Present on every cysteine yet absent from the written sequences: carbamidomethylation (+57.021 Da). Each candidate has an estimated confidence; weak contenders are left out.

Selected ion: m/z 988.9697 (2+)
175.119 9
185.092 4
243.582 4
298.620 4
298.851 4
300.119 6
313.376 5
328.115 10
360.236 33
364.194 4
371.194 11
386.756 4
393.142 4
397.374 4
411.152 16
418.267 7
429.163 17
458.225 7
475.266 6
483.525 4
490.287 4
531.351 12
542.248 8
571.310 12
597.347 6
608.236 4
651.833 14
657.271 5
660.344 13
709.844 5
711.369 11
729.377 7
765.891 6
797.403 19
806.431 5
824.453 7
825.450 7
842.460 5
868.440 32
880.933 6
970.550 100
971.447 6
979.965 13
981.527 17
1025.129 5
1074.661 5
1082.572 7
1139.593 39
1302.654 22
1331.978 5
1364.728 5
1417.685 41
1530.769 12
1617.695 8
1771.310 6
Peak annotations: y1+ +R (175.119) | y3+ +GK (360.236) | y4+ +D (475.266) | y6+ +NA (660.344) | y7+ +H (797.403) | y8+ +A (868.440) | y9+ +I (981.527) | y10+ +T (1082.572) | y11+ +G (1139.593) | y12+ +Y (1302.654) | y12++ (651.833) | y13+ +D (1417.685) | y14+ +I (1530.769) | y14++ (765.891) | y16++ +ET (880.933) | b15+ (1617.695) | b3-H2O+ (328.115) | b4-H2O+ (429.163) | b5-H2O+ (542.248) | b6-H2O+ (657.271) | prec-H2O++ (979.965)
Assignment: ESETIDYGTIAHNADGKR
Conf.: high
Chemical formula: C82H129N25O32
Backbone bonds with an ion: 13 of 17
Protein: DUF1573 domain-containing protein (Fjoh_1722, A5FJ62)
Precursor neutral mass: 1975.925 Da
Residues the ladder does not order: E1-S2, E3-T4, N13-A14, G16-K17

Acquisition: The sample was taken from Flavobacterium johnsoniae UW101. Recorded for this sample: strain: UW101; extract: SDS-PAGE gel bands, trypsin digest. The enzyme used for digestion was trypsin. Acquisition instrument: Orbitrap Fusion Lumos.